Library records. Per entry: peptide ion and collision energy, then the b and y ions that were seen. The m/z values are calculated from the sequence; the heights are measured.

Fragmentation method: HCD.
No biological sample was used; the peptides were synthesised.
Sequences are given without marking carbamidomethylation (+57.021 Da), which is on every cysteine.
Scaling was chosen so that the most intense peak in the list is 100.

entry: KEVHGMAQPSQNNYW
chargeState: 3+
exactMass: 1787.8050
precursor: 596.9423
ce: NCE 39
mz: [205.097, 247.640, 258.145, 276.150, 341.671, 357.213, 368.160, 377.189, 441.219, 494.272, 533.261, 551.294, 597.290, 654.312, 682.334, 753.371, 881.430, 1065.515]
intensity: [100, 4, 4, 15, 15, 15, 23, 19, 35, 38, 8, 19, 8, 8, 23, 42, 88, 8]
ion: ["y1", "b4^2", "b2", "b5^2", "b6^2", "b3", "y2", "b7^2", "b8^2", "b4", "b10^2", "b5", "b11^2", "b12^2", "b6", "b7", "b8", "b10"]

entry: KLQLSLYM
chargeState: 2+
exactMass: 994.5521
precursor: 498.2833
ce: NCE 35
mz: [150.058, 242.186, 313.122, 370.245, 483.329, 570.361, 683.445, 846.508]
intensity: [100, 5, 46, 8, 10, 20, 58, 17]
ion: ["y1", "b2", "y2", "b3", "b4", "b5", "b6", "b7"]

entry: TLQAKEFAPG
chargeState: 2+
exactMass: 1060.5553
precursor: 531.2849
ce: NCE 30
mz: [173.092, 215.139, 244.129, 343.198, 360.190, 414.235, 542.330, 648.335, 671.372, 719.372, 818.441, 847.431, 889.478]
intensity: [100, 19, 4, 7, 3, 5, 2, 4, 3, 5, 4, 9, 19]
ion: ["y2", "b2", "y3", "b3", "y7^2", "b4", "b5", "y6", "b6", "y7", "b7", "y8", "b8"]

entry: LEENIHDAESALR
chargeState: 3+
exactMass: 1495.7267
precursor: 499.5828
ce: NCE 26
mz: [175.119, 243.134, 359.240, 368.685, 426.198, 446.272, 449.723, 486.219, 506.265, 563.286, 575.315, 627.807, 646.352, 692.329, 761.379, 898.438, 1011.522]
intensity: [2, 24, 1, 1, 1, 7, 13, 2, 5, 13, 4, 100, 6, 84, 12, 10, 1]
ion: ["y1", "b2", "y3", "b6^2", "b7^2", "y4", "y8^2", "b4", "y9^2", "y10^2", "y5", "y11^2", "y6", "y12^2", "y7", "y8", "y9"]

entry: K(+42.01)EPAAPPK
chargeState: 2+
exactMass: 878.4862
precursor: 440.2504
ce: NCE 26
mz: [147.113, 244.166, 290.676, 300.155, 341.218, 397.208, 412.255, 468.245, 483.293, 539.282, 580.345, 636.335, 709.388]
intensity: [2, 6, 13, 38, 42, 1, 7, 2, 2, 9, 100, 2, 4]
ion: ["y1", "y2", "y6^2", "b2", "y3", "b3", "y4", "b4", "y5", "b5", "y6", "b6", "y7"]

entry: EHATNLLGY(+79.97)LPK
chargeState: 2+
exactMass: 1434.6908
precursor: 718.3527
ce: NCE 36
mz: [147.113, 244.166, 267.109, 338.146, 357.250, 390.206, 439.194, 553.237, 600.279, 653.831, 657.301, 666.321, 770.385, 779.405, 883.469, 997.512, 1079.456, 1098.559, 1169.597, 1192.540]
intensity: [18, 100, 88, 42, 15, 2, 5, 6, 8, 6, 43, 15, 29, 8, 12, 11, 9, 19, 23, 1]
ion: ["y1", "y2", "b2", "b3", "y3", "b7^2", "b4", "b5", "y4", "y11^2", "y5", "b6", "y6", "b7", "y7", "y8", "b9", "y9", "y10", "b10"]

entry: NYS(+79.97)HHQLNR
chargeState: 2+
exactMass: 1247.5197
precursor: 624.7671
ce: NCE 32
mz: [175.119, 278.114, 289.162, 334.185, 402.246, 402.715, 486.214, 530.305, 667.363, 804.422, 971.421]
intensity: [37, 11, 12, 18, 18, 77, 6, 62, 100, 71, 4]
ion: ["y1", "b2", "y2", "y5^2", "y3", "y6^2", "y7^2", "y4", "y5", "y6", "y7"]

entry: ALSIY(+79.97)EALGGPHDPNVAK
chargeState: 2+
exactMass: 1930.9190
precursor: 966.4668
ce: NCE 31
mz: [147.113, 185.128, 218.150, 272.160, 317.218, 528.314, 628.274, 643.341, 757.317, 774.348, 828.354, 830.890, 874.406, 877.453, 934.474, 991.496, 1104.580, 1175.617, 1289.593, 1304.659, 1404.620, 1547.689]
intensity: [10, 5, 18, 19, 5, 100, 3, 13, 5, 24, 15, 13, 30, 20, 35, 81, 29, 24, 3, 18, 29, 15]
ion: ["y1", "b2", "y2", "b3", "y3", "y5", "b5", "y6", "b6", "y14^2", "b7", "y15^2", "y16^2", "y8", "y9", "y10", "y11", "y12", "b12", "y13", "b13", "y14"]

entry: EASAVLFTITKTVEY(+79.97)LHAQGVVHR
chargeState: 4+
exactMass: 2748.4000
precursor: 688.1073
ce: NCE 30
mz: [175.119, 201.087, 452.249, 567.336, 572.958, 630.306, 644.335, 678.017, 694.827, 727.040, 744.361, 764.735, 766.432, 794.885, 797.758, 821.437, 850.447, 858.933, 909.457, 1016.522, 1090.057]
intensity: [8, 12, 14, 7, 7, 7, 11, 25, 7, 65, 9, 100, 17, 25, 43, 14, 28, 12, 22, 9, 7]
ion: ["y1", "b2", "y8^2", "y5", "y14^3", "y10^2", "y16^3", "y17^3", "y11^2", "y18^3", "y12^2", "y19^3", "y7", "y13^2", "y20^3", "y21^3", "y22^3", "y14^2", "y15^2", "y17^2", "y18^2"]

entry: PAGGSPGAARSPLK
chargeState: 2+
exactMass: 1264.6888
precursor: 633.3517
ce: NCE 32
mz: [147.113, 169.097, 226.119, 283.140, 357.250, 370.172, 444.282, 448.769, 467.225, 492.285, 503.757, 520.796, 549.307, 560.299, 584.825, 600.383, 671.420, 742.457, 799.478, 822.422, 896.531, 909.454, 983.563, 1040.585, 1097.606, 1119.591, 1168.643]
intensity: [8, 23, 10, 11, 4, 31, 2, 16, 3, 4, 2, 2, 24, 10, 23, 2, 6, 3, 10, 2, 100, 3, 12, 10, 36, 7, 17]
ion: ["y1", "b2", "b3", "b4", "y3", "b5", "y4", "y9^2", "b6", "y10^2", "b12^2", "y11^2", "y12^2", "b13^2", "y13^2", "y5", "y6", "y7", "y8", "b10", "y9", "b11", "y10", "y11", "y12", "b13", "y13"]

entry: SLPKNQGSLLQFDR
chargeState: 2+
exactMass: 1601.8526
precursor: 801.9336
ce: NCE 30
mz: [175.119, 201.123, 290.146, 437.214, 468.251, 540.314, 565.273, 653.349, 668.373, 678.357, 701.875, 725.394, 758.418, 791.441, 878.473, 935.495, 1063.553, 1177.596, 1305.691, 1402.744]
intensity: [7, 3, 2, 4, 3, 2, 5, 7, 2, 4, 100, 2, 2, 2, 3, 13, 9, 22, 3, 6]
ion: ["y1", "b2", "y2", "y3", "y8^2", "b5", "y4", "y11^2", "b6", "y5", "y12^2", "b7", "y13^2", "y6", "y7", "y8", "y9", "y10", "y11", "y12"]

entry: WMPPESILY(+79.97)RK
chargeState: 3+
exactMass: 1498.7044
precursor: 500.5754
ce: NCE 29
mz: [147.113, 318.127, 330.167, 430.225, 494.747, 543.273, 546.244, 591.800, 657.320, 659.328, 772.412, 859.444, 988.486, 1085.539]
intensity: [3, 4, 1, 2, 2, 30, 4, 100, 3, 7, 3, 6, 2, 7]
ion: ["y1", "b2", "y4^2", "y6^2", "y7^2", "y8^2", "y3", "y9^2", "y10^2", "y4", "y5", "y6", "y7", "y8"]

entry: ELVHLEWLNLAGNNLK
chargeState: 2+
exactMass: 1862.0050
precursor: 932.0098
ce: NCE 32
mz: [147.113, 243.134, 260.197, 342.202, 374.240, 479.261, 488.283, 510.779, 545.304, 567.801, 592.345, 616.341, 624.343, 659.861, 688.372, 721.388, 729.425, 761.412, 802.415, 810.946, 843.468, 858.957, 867.489, 907.467, 956.552, 1020.551, 1134.594, 1142.632, 1247.678, 1271.674, 1318.715, 1375.737, 1384.758, 1489.780, 1521.817, 1603.823, 1620.886, 1716.907]
intensity: [21, 41, 19, 4, 18, 100, 16, 1, 67, 9, 61, 53, 9, 2, 3, 50, 26, 75, 5, 10, 53, 3, 2, 28, 41, 22, 25, 52, 17, 76, 12, 8, 55, 3, 19, 3, 2, 2]
ion: ["y1", "b2", "y2", "b3", "y3", "b4", "y4", "b8^2", "y5", "b9^2", "b5", "y6", "b10^2", "b11^2", "b12^2", "b6", "y7", "y13^2", "b14^2", "y14^2", "y8", "b15^2", "y15^2", "b7", "y9", "b8", "b9", "y10", "b10", "y11", "b11", "b12", "y12", "b13", "y13", "b14", "y14", "b15"]

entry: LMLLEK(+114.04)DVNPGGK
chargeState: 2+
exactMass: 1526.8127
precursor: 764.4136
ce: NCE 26
mz: [147.113, 204.134, 245.132, 261.156, 358.216, 464.746, 471.300, 472.251, 529.267, 571.320, 585.813, 600.343, 642.351, 686.347, 707.872, 842.480, 928.485, 957.507, 1056.576, 1057.527, 1170.619, 1283.695, 1324.693, 1381.714]
intensity: [4, 6, 41, 9, 100, 2, 9, 24, 8, 12, 35, 6, 62, 25, 24, 12, 39, 7, 14, 54, 60, 17, 3, 2]
ion: ["y1", "y2", "b2", "y3", "b3", "y8^2", "b4", "y5", "y9^2", "y6", "b9^2", "b5", "y11^2", "y7", "y12^2", "b6", "y8", "b7", "b8", "y9", "b9", "y11", "b11", "b12"]